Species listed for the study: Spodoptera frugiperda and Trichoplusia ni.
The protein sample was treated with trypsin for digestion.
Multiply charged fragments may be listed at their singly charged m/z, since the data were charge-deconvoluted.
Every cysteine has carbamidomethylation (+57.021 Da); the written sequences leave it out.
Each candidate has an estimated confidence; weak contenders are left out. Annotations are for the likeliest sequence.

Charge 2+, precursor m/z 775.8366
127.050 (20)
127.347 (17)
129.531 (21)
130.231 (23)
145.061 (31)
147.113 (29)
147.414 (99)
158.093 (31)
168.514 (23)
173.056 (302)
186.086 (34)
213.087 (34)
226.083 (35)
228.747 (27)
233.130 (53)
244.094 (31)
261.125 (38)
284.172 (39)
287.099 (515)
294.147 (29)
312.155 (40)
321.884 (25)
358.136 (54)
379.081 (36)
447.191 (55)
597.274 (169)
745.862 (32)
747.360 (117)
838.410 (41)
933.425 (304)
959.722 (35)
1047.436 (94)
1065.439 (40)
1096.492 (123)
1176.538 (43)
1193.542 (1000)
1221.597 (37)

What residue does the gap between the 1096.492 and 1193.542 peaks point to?
The observed gap, 97.050, agrees with the residue mass of proline (P), 97.053.

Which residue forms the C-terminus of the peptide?
It is lysine (K).

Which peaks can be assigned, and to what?
* 147.11 = y1 +K
* 284.17 = y2 +H
* 747.36 = y6
* 933.43 = y8 +GE
* 1096.49 = y9 +Y
* 1193.54 = y10 +P
* 597.27 = y10(2+)
* 173.06 = b1 +(carb)-E
* 287.10 = b2 +N
* 358.14 = b3 +A
* 145.06 = a1
* 158.09 = internal-NA-28
* 186.09 = internal-NA
* 233.13 = internal-PY-28
* 261.13 = internal-PY
* 447.19 = internal-PYGE

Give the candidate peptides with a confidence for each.
(carb)-ENAPYGEYGGWHK, 85%

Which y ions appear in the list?
y1, y2, y6, y8, y9 and y10.

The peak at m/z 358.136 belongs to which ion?
Peak at m/z 358.136, assigned b3: the first 3 residues (ENA), charge 1+.

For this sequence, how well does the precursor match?
Compared with the calculated m/z (775.8366), the error amounts to 0.0 ppm.